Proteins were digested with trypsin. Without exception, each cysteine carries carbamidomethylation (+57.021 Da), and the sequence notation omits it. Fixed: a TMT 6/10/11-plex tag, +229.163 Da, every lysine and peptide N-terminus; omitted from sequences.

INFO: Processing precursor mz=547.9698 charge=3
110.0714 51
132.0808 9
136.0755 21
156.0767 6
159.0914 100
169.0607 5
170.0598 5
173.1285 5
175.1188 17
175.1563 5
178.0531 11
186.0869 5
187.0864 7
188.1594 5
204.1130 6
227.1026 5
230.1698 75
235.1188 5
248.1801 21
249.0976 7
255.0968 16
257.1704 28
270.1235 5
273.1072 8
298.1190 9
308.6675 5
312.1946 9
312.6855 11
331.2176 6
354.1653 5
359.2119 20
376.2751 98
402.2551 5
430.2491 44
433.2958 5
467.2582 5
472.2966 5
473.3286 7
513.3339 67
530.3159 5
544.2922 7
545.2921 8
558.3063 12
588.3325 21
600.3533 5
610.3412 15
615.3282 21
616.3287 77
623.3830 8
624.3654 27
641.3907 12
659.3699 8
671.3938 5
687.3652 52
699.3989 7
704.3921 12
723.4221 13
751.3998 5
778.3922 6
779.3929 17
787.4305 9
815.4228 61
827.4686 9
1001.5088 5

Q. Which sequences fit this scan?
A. EAWAQWQHK [0.99]

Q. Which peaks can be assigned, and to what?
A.
m/z 110.0714: imm. H
m/z 159.0914: imm. W
m/z 230.1698: whole tag
m/z 257.1704: y2^2+
m/z 312.6855: y3-NH3^2+
m/z 331.2176: a1
m/z 359.2119: b1
m/z 376.2751: y1
m/z 402.2551: a2
m/z 430.2491: b2
m/z 513.3339: y2
m/z 588.3325: a3
m/z 616.3287: b3
m/z 623.3830: y3-H2O
m/z 624.3654: y3-NH3
m/z 641.3907: y3
m/z 659.3699: a4
m/z 687.3652: b4
m/z 787.4305: a5
m/z 815.4228: b5
m/z 827.4686: y4
m/z 1001.5088: b6